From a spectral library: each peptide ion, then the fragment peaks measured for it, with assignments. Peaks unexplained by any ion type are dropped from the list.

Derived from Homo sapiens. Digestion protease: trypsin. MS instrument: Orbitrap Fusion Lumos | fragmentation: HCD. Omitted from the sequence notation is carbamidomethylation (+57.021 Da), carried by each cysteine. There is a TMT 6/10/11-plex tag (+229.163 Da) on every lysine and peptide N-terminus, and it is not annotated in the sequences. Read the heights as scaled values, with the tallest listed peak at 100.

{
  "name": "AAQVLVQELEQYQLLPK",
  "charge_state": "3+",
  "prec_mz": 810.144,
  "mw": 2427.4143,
  "mzs": [136.0752, 230.1697, 240.0975, 243.1332, 258.1075, 292.1291, 371.1924, 376.2757, 473.3286, 500.3040, 586.4124, 599.3723, 699.4969, 712.4549, 939.5787, 1068.6205, 1069.6261, 1310.7482, 1311.7450],
  "intensities": [12.4, 28.8, 5.9, 9.0, 14.0, 7.1, 5.9, 26.0, 100.0, 12.4, 15.7, 24.4, 9.2, 34.4, 11.8, 13.6, 14.0, 5.8, 7.8],
  "assignment": ["imm(Y)", "tag ion", "internal-QE-H2O", "internal-EL", "internal-QE", "internal-QY", "internal-QEL", "y1", "y2", "b3", "y3", "b4", "y4", "b5", "b7", "b8", "b8 iso1", "b10", "b10 iso1"]
}
Reliability: very strong

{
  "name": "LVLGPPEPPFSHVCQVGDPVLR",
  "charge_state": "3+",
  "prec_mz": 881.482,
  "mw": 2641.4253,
  "mzs": [110.0708, 120.0803, 175.1185, 230.1697, 315.2594, 324.1577, 342.1811, 343.2542, 414.3314, 429.2141, 442.3221, 484.3243, 555.4083, 566.2749, 612.4283, 656.3786, 665.3387, 737.4293, 741.9133, 755.4387, 854.4396, 854.9380, 907.5835, 935.5753, 1043.5302, 1142.6033, 1276.7502, 1279.6479],
  "intensities": [13.2, 6.7, 13.3, 20.2, 8.1, 7.4, 5.4, 21.0, 4.2, 9.3, 28.4, 100.0, 25.0, 4.9, 42.0, 6.5, 4.3, 5.0, 4.3, 7.4, 20.1, 31.6, 11.5, 48.1, 23.6, 11.3, 4.3, 5.0],
  "assignment": ["imm(H)", "imm(F)", "y1", "tag ion", "a1", "internal-PPE", "internal-PPF", "b1", "a2", "internal-PPFS", "b2", "y4", "b3", "internal-PPFSH", "b4", "y6", "internal-PPFSHV", "y7-H2O", "b12-H2O++", "y7", "y15++", "y15++ iso1", "a7", "b7", "y9", "y10", "b10", "y11"]
}
Reliability: very strong

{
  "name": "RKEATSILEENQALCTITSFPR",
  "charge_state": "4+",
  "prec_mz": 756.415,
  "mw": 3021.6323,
  "mzs": [175.1181, 230.1688, 255.1437, 272.1707, 453.2870, 496.3028, 506.2692, 539.3196, 566.3436, 577.3306, 607.3179, 620.0159, 622.8879, 643.6974, 679.4293, 720.4003, 743.9483, 808.4714, 821.4468, 856.9794, 865.4910, 929.5214, 965.0378, 981.4763, 1094.5577, 1165.5992],
  "intensities": [25.7, 28.8, 33.9, 38.8, 17.9, 32.9, 25.6, 32.6, 19.2, 60.8, 88.5, 60.1, 63.9, 19.8, 64.2, 46.4, 99.9, 92.9, 62.3, 23.5, 96.6, 68.0, 44.0, 100.0, 56.7, 21.1],
  "assignment": ["y1", "tag ion", "y2-NH3", "y2", "b8+++", "b9+++", "y4", "b10+++", "b6++", "b11+++", "y5", "b12+++", "b7++", "b13+++", "b8++", "y6", "b9++", "b10++", "y7", "b11-NH3++", "b11++", "b12++", "b13++", "y8", "y9", "y10"]
}
Reliability: very strong

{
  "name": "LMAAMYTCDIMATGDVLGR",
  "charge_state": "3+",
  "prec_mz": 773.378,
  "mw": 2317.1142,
  "mzs": [136.0753, 175.1186, 230.1699, 232.1398, 276.0645, 343.2534, 377.1128, 444.2924, 474.2957, 545.3310, 616.3619, 717.3894, 747.4094, 788.4249, 910.4719, 919.4655, 993.5096, 1011.5199, 1032.5492, 1147.5741, 1148.5710, 1286.5739],
  "intensities": [45.6, 15.7, 34.4, 16.4, 17.1, 11.5, 20.5, 28.3, 8.9, 23.5, 89.0, 38.2, 100.0, 50.2, 45.2, 62.4, 9.0, 20.4, 13.5, 9.9, 10.1, 35.9],
  "assignment": ["imm(Y)", "y1", "tag ion", "y2", "internal-CD", "b1", "internal-TCD", "y4", "b2", "b3", "b4", "y7", "b5", "y8", "b6", "y9", "b7-H2O", "b7", "y10", "y11", "y11 iso1", "b9"]
}
Reliability: very strong

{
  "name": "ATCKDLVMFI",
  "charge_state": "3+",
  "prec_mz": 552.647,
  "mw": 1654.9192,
  "mzs": [120.0802, 132.1014, 230.1694, 251.1206, 279.1152, 279.1696, 301.2067, 460.2756, 517.7889, 574.3305, 623.8649, 689.3853, 762.9241],
  "intensities": [40.5, 4.5, 10.6, 8.9, 3.2, 14.2, 1.9, 3.7, 97.2, 80.4, 100.0, 41.1, 2.9],
  "assignment": ["imm(F)", "y1", "tag ion", "internal-MF-CO", "internal-MF", "y2", "b1", "b4++", "b5++", "b6++", "b7++", "b8++", "b9++"]
}
Reliability: very strong